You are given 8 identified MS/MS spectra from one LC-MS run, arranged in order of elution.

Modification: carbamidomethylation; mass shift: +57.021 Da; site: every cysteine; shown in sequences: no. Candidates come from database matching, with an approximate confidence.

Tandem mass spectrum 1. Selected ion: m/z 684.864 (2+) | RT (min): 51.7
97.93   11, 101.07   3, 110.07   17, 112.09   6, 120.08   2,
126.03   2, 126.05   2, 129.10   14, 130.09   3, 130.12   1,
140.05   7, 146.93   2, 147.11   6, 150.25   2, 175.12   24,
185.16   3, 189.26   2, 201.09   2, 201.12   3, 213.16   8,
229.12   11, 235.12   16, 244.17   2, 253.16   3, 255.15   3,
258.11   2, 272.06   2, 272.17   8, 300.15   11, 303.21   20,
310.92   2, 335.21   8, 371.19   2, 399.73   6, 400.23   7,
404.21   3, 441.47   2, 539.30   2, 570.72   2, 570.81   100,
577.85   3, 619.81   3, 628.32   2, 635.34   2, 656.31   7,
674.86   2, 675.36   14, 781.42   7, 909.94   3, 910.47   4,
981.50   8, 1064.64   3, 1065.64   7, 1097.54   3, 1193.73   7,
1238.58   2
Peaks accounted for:
imm(Q)	101.07
imm(R-NH3)	112.09
y1	175.12
int AE	201.09
a2	201.12
b2	229.12
y2-NH3	255.15
int DAA	258.11
y2	272.17
b3	300.15
b4	371.19
y6^2+	399.73
y3	400.23
y4-NH3	539.30
y10^2+	570.81
y11-NH3^2+	619.81
y11^2+	628.32
y6-NH3	781.42
y7-NH3	910.47
y8-NH3	981.50
b10	1097.54
Best hit: IDAAAEELRQPR - confident, 99%
Elemental formula: C57H97N19O20 | From protein: Beta-ureidopropionase (NEMVEDRAFT_v1g211696, A7SG03) | Residues: 58-69 | Species: Nematostella vectensis

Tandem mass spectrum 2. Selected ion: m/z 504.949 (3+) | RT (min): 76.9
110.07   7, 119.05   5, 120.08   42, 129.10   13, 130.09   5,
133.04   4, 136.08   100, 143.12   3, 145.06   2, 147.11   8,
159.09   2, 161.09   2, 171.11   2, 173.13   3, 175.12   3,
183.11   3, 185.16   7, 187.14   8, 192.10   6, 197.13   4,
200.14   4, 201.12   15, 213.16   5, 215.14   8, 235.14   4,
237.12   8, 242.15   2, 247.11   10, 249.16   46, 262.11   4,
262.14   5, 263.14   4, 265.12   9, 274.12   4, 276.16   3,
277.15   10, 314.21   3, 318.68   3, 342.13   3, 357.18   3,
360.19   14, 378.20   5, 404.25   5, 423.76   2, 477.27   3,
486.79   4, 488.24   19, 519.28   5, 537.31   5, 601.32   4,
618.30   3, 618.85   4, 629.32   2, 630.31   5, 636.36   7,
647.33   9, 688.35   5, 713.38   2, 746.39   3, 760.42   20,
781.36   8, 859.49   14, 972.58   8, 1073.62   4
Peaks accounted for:
y1-H2O	129.10
y1-NH3	130.09
imm(Y)	136.08
y1	147.11
int LV-CO	185.16
int TL-CO	187.14
int TL-H2O	197.13
int LV	213.16
int TL	215.14
int YT-CO	237.12
int IQ	242.15
int YT-H2O	247.11
a2	249.16
int YT	265.12
y2	276.16
b2	277.15
int TLV	314.21
int IQD	357.18
int LYT-H2O	360.19
int LYT	378.20
y3	404.25
int YTLV	477.27
y8^2+	486.79
y4	519.28
y9^2+	537.31
y10^2+	618.85
y5-H2O	629.32
y5-NH3	630.31
y5	647.33
y6	760.42
y7	859.49
y8	972.58
y9	1073.62
Best hit: YLYTLVIQDKEK - confident, 99%
Elemental formula: C71H113N15O21 | From protein: Large ribosomal subunit protein eL38 (NEMVEDRAFT_v1g226298, A7RKV4) | Residues: 41-52 | Species: Nematostella vectensis

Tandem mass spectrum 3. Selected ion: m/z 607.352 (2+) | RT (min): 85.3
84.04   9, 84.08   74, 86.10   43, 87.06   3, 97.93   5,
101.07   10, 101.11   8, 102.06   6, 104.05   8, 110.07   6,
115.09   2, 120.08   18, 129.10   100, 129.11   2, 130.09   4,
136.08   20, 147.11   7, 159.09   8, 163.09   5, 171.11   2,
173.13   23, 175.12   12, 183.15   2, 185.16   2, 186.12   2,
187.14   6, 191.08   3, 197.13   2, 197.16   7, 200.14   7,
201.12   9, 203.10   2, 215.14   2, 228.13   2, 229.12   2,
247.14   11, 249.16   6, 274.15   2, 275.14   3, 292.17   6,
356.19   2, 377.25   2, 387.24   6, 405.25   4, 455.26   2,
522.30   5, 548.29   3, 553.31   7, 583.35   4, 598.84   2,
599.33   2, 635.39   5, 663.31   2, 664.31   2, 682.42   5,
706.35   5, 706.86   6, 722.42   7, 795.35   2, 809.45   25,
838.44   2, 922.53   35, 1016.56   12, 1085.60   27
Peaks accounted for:
imm(K-NH3)	84.08
imm(L/I)	86.10
a1	101.11
imm(F)	120.08
imm(R)	129.11
imm(Y)	136.08
y1	175.12
b2-H2O	274.15
b2-NH3	275.14
b2	292.17
a3	377.25
b3-H2O	387.24
b3	405.25
y4	522.30
precursor-NH3^2+	598.84
y5	635.39
y6	722.42
y7	809.45
y8	922.53
y9	1085.60
Best hit: KYLSSLFSLR - confident, 99%
Elemental formula: C57H92N14O15 | From protein: Large ribosomal subunit protein eL6 (NEMVEDRAFT_v1g236919, A7S4S4) | Residues: 225-234 | Species: Nematostella vectensis

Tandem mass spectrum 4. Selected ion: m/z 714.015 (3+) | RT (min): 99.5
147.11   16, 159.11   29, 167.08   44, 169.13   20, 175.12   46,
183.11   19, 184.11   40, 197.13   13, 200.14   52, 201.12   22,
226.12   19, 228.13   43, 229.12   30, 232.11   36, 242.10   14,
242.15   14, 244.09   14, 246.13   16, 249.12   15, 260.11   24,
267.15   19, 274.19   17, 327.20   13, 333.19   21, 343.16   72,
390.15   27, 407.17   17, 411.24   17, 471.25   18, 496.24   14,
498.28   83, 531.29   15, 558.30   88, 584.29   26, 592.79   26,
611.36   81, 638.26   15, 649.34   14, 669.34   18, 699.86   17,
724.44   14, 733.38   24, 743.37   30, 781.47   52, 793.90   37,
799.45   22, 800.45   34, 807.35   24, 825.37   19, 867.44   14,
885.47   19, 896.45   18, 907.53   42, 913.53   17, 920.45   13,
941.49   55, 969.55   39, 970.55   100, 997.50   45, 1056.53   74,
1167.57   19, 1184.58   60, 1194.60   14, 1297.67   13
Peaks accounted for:
y1	175.12
int IS-H2O	183.11
int IS	201.12
a2	232.11
b2-H2O	242.10
int IQ	242.15
int QD	244.09
int FT	249.12
b2	260.11
y2	274.19
b3-NH3	390.15
b3	407.17
y3	411.24
y8^2+	471.25
y4	498.28
y10-NH3^2+	584.29
y10^2+	592.79
y5	611.36
b5-NH3	638.26
y11^2+	649.34
y12^2+	699.86
y6	724.44
y13^2+	743.37
y7	781.47
y14^2+	793.90
b7-H2O	825.37
y15^2+	867.44
y8	941.49
y17-H2O^2+	997.50
y9	1056.53
y10-NH3	1167.57
y10	1184.58
y11	1297.67
Best hit: QMFFTSTIQDCGIISHVR - confident, 99%
Elemental formula: C93H146N26O28S2 | From protein: Allantoate amidinohydrolase (NEMVEDRAFT_v1g235970, A7SUH3) | Residues: 352-369 | Species: Nematostella vectensis

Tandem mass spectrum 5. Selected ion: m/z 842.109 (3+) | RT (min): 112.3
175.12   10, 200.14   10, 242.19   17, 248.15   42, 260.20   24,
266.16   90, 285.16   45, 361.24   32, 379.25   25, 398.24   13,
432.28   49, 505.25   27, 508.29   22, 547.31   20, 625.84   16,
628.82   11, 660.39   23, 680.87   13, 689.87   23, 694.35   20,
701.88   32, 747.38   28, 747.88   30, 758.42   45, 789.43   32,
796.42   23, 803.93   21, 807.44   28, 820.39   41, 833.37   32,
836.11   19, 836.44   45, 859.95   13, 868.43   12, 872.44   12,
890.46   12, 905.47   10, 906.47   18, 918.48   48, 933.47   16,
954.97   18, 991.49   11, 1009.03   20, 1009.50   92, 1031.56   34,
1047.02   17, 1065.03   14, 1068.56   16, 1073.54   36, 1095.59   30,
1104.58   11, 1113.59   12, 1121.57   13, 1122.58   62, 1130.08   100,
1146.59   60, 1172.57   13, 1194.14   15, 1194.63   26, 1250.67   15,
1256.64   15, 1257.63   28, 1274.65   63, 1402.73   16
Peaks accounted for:
y2-H2O	242.19
b2-H2O	248.15
y2	260.20
b2	266.16
y3	361.24
b3	379.25
y4	432.28
b9^2+	505.25
b4	508.29
y5	547.31
b11^2+	625.84
y11-H2O^2+	628.82
y6	660.39
b12-H2O^2+	680.87
b12^2+	689.87
b6	694.35
y12^2+	701.88
b13^2+	747.38
b13^2+ M+1	747.88
y13^2+	758.42
y7	789.43
y21^3+	796.42
b14^2+	803.93
b7	807.44
precursor-H2O^3+	836.11
precursor-NH3^3+	836.44
b15-NH3^2+	859.95
b15^2+	868.43
y8	918.48
b9-H2O	991.49
y18^2+	1009.03
b9	1009.50
y9	1031.56
b18^2+	1047.02
y19-NH3^2+	1065.03
y19^2+	1073.54
b10-H2O	1104.58
y20-NH3^2+	1121.57
b10	1122.58
y20^2+	1130.08
y10	1146.59
y21^2+	1194.14
y21^2+ M+1	1194.63
b11	1250.67
y11-H2O	1256.64
y11-NH3	1257.63
y11	1274.65
y12	1402.73
Best hit: HKLEGEISDLKQDIEELDATLK - confident, 99%
Elemental formula: C109H182N28O40 | From protein: Myosin motor domain-containing protein (NEMVEDRAFT_v1g60683, A7RUF8) | Residues: 223-244 | Species: Nematostella vectensis

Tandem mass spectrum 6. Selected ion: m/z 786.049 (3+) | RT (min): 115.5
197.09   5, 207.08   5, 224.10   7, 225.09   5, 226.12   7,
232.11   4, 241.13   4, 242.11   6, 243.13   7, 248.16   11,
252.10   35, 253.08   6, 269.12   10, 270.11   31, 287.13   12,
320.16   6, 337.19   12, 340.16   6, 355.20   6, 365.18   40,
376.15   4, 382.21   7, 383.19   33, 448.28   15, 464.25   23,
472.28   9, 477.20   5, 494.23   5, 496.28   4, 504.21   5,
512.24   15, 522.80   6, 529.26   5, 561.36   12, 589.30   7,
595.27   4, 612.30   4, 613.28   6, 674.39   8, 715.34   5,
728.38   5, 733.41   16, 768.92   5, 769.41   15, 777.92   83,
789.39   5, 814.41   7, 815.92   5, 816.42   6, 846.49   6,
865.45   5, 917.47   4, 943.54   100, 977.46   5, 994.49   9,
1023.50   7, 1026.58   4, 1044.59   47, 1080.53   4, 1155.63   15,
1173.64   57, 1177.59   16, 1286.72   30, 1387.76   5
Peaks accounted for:
y4	464.25
y10^2+	589.30
y6	674.39
b6	715.34
b7	814.41
y8	917.47
b8	977.46
y9	1080.53
y10	1177.59
Best hit: WVDTNVVYAMPYDQPIPGYK - probable, 90%
Elemental formula: C111H158N24O31S | From protein: Alpha-1,4 glucan phosphorylase (NEMVEDRAFT_v1g246875, A7SR65) | Residues: 220-239 | Species: Nematostella vectensis

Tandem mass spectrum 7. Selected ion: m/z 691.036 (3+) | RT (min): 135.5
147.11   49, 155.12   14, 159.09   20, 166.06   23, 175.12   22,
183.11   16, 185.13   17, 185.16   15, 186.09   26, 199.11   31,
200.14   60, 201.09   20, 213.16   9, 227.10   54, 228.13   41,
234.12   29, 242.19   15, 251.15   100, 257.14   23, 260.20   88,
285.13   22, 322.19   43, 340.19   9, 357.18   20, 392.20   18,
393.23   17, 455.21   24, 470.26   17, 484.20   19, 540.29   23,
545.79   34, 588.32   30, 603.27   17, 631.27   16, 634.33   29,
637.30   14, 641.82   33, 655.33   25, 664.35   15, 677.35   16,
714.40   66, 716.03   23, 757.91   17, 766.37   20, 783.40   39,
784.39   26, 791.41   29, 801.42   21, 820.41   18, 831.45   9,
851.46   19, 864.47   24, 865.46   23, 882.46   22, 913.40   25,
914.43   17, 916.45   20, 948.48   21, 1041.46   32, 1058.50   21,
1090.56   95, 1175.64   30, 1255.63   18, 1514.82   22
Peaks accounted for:
y1	147.11
a2	200.14
b2	228.13
b3	357.18
b4	470.26
y10^2+	545.79
y6	664.35
b7-NH3	766.37
b7	783.40
y15^2+	801.42
y8	864.47
b8	882.46
y10	1090.56
Best hit: NLEIANQVVPESLMALAMK - confident, 99%
Elemental formula: C90H155N23O28S2 | From protein: ATP-dependent RNA helicase DDX42 (NEMVEDRAFT_v1g97621, A7RY08) | Residues: 469-487 | Species: Nematostella vectensis

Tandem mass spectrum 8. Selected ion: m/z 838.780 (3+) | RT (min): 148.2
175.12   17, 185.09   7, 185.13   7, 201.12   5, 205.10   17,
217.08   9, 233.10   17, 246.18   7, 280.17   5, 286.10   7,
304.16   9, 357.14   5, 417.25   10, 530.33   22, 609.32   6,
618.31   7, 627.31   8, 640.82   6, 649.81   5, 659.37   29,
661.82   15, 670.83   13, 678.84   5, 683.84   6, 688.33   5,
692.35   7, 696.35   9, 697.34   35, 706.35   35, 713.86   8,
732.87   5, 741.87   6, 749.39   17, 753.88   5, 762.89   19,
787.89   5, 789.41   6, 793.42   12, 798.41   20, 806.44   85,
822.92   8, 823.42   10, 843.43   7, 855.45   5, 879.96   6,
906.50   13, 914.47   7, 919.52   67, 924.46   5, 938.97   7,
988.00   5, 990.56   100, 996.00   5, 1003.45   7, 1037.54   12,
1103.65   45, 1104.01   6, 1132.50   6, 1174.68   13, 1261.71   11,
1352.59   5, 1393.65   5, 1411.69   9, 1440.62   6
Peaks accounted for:
y1	175.12
int AI	185.13
int SE	217.08
y2	304.16
y3	417.25
y4	530.33
b11-H2O^2+	618.31
b11^2+	627.31
y5	659.37
b12-H2O^2+	661.82
b12^2+	670.83
b13-H2O^2+	697.34
b13^2+	706.35
b14-H2O^2+	753.88
b14^2+	762.89
y6-NH3	789.41
b7	793.42
b15^2+	798.41
y6	806.44
b8	906.50
y7	919.52
y8	990.56
b9	1037.54
y9	1103.65
y10	1174.68
y11	1261.71
b13	1411.69
Best hit: IGKHELDIMSESAIAIFEIIER - confident, 99%
Elemental formula: C112H184N28O35S | From protein: PurE domain-containing protein (NEMVEDRAFT_v1g142804, A7T273) | Residues: 155-176 | Species: Nematostella vectensis

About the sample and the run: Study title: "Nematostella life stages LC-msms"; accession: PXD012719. The biological source of the sample is Nematostella vectensis. For digestion, trypsin was used. For these measurements the instrument was Q Exactive and fragmentation was done by HCD.